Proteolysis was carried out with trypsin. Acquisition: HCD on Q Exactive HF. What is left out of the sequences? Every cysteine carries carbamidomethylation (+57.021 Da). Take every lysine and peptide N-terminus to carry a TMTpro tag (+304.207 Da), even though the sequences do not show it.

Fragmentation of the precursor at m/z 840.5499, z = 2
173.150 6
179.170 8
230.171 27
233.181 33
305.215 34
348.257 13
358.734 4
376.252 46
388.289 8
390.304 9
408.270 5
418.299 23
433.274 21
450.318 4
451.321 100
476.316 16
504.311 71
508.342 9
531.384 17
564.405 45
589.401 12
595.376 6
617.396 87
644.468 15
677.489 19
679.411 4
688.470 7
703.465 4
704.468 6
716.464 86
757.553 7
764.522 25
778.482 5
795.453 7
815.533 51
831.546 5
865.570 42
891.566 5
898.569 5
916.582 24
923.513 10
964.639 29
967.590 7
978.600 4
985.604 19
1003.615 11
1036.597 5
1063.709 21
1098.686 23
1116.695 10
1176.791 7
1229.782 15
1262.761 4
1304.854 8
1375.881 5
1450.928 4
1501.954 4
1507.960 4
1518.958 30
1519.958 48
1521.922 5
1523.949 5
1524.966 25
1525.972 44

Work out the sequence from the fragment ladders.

The precursor has m/z 840.5499 and charge 2+, which gives a neutral mass of 1679.085 Da.

The y series goes from the C-terminus, and its starting value is water plus a proton (19.018):
y1 451.321: +432.303 = K(+304.21)
y2 564.405: +113.084 = L/I
y3 677.489: +113.084 = L/I
y4 764.522: +87.033 = S
y5 865.570: +101.048 = T
y6 964.639: +99.069 = V
y7 1063.709: +99.070 = V
y8 1176.791: +113.082 = L/I
y ion 1304.854: +128.063 = a gap, perhaps Q, or A + G
Interval from the last y ion to the full peptide (MH+): 375.24 = A with the terminal +304.21

b series read N-terminus first; origin at a proton (1.007):
b1 376.252: +375.245 = A with the terminal +304.21
b2 433.274: +57.022 = G
b3 504.311: +71.037 = A
b4 617.396: +113.085 = L/I
b5 716.464: +99.068 = V
b6 815.533: +99.069 = V
b7 916.582: +101.049 = T
b8 1003.615: +87.033 = S
b9 1116.695: +113.080 = L/I
b10 1229.782: +113.087 = L/I
MH+ less water exceeds the last b ion by 432.30, corresponding to K(+304.21)

The match is the peptide AGAIVVTSLIK. Its calculated mass is 1679.084 Da. The steps do not tell L from I, so the letters chosen there are not shown by the ladders.

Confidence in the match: 0.99
Fragment assignments: 451.32 [y1], 617.40 [b4], 716.46 [b5], 504.31 [b3], 815.53 [b6], 376.25 [b1], 564.41 [y2], 865.57 [y5], 305.22 [cleaved tag], 964.64 [y6], 764.52 [y4], 916.58 [b7], 1098.69 [b9-H2O], 1063.71 [y7], 433.27 [b2], 677.49 [y3], 985.60 [b8-H2O], 476.32 [a3], 1229.78 [b10], 348.26 [a1], 589.40 [a4], 1003.62 [b8], 1116.70 [b9], 1304.85 [y10], 688.47 [a5], 1176.79 [y8], 898.57 [b7-H2O], 831.55 [prec-H2O^2]